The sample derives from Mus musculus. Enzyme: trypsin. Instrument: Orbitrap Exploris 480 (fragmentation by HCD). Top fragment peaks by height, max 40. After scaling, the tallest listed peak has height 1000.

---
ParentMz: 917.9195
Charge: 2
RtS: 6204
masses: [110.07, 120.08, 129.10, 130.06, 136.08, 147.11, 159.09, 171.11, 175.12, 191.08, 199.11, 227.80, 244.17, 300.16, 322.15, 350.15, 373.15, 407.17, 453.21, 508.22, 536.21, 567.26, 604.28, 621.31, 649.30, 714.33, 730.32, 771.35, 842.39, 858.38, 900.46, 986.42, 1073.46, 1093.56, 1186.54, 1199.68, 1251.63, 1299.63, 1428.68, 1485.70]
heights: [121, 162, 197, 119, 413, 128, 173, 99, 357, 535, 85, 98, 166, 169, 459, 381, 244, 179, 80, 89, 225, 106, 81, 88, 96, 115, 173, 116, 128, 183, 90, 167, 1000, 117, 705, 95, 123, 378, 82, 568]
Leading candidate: YWGEIISQQYNYDR (prob. 99%)
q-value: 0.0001
Protein match: Insulin-degrading enzyme (Ide, Q9JHR7)
Protein's organism: Mus musculus
Matched peaks: immonium Y (136.08); immonium W (159.09); y1+ (175.12); int. GEI (300.16); a2+ (322.15); b2+ (350.15); int. WGE (373.15); b3+ (407.17); y3+ (453.21); a4+ (508.22); b4+ (536.21); y4+ (567.26); a5+ (621.31); b5+ (649.30); y5+ (730.32); y6+ (858.38); y7+ (986.42); y8+ (1073.46); y9+ (1186.54); y10+ (1299.63); y11+ (1428.68); y12+ (1485.70)